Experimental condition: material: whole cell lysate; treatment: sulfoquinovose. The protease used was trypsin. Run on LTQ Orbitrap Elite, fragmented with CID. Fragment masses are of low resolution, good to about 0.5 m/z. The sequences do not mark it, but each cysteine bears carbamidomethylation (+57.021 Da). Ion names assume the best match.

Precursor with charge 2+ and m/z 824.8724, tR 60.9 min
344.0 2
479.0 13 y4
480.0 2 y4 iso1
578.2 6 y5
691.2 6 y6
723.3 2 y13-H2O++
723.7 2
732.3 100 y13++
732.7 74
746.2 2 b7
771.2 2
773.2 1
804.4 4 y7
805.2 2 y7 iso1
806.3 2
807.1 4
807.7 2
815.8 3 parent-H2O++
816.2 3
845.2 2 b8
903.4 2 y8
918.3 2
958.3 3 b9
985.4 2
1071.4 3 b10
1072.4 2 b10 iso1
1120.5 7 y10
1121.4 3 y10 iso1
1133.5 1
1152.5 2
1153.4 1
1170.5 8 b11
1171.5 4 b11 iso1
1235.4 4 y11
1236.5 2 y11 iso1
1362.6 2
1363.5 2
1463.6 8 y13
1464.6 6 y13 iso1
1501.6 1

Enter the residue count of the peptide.
15 residues in total.

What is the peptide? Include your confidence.
GQPMDGCVLLVGCDK
Chance of being right: 90%
Other possibilities: none found

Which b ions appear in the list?
b7, b8, b9, b10 and b11.

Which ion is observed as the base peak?
For m/z 732.3, the assignment is y13++: the last 13 residues (PMDGCVLLVGCDK), charge 2+.